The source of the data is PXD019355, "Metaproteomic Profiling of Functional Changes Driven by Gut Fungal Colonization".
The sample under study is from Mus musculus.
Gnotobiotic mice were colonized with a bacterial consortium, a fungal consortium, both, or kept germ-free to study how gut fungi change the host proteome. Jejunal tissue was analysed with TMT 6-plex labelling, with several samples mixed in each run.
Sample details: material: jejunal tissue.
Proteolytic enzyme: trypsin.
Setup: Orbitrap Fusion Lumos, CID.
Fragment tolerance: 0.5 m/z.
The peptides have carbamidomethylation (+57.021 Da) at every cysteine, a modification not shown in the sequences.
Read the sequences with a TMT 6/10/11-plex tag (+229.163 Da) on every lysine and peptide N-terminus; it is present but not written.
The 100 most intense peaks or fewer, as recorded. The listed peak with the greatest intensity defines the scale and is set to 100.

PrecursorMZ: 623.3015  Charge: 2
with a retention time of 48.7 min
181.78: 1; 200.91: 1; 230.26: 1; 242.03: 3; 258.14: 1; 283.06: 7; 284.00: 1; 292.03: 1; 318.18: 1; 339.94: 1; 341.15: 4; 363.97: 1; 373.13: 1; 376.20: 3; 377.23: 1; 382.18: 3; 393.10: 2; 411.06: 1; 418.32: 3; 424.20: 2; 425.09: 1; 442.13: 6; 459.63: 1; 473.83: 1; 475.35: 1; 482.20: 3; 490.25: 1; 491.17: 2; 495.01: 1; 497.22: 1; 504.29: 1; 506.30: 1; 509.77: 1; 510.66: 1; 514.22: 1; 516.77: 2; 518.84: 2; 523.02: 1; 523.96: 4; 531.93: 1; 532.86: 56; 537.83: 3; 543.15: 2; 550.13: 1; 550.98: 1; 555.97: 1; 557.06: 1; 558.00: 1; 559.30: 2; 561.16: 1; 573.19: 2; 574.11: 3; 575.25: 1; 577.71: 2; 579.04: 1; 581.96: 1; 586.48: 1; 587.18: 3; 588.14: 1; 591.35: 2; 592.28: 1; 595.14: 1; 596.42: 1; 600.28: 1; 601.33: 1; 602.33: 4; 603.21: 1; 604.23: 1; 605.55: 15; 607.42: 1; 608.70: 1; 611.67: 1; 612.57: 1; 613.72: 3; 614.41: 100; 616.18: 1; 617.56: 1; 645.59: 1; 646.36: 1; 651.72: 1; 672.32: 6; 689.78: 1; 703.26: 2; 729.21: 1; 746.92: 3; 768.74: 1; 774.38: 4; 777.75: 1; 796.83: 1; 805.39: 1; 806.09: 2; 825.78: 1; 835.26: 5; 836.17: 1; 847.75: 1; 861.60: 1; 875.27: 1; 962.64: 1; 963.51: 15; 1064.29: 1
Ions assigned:
| m/z | ion |
|---|---|
| 283.06 | y2 +TY |
| 574.11 | y4 +YQ |
| 703.26 | y5 +E |
| 774.38 | y6 +A |
| 543.15 | b4 |
| 672.32 | b5 +E |
| 835.26 | b6 +Y |
| 963.51 | b7 +Q |
| 614.41 | p-H2O++ |
| 575.25 | y4 iso1 |
| 836.17 | b6 iso1 |
Interpretation: ANGAEYQTY
Assignment confidence: near certain, 99%
Formula: C52[13C]4H81N12[15N]O19; Theoretical neutral mass: 1244.5876 Da; Error: +0.7 ppm; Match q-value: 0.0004; Source protein: Sucrase-isomaltase, intestinal (Sis, F8VQM5); Protein positions: 426-434; Neutral mass: 1244.588 Da; Peptide ends: one end was not made by the enzyme; Stretches of unproven order: A1-G3, T8-Y9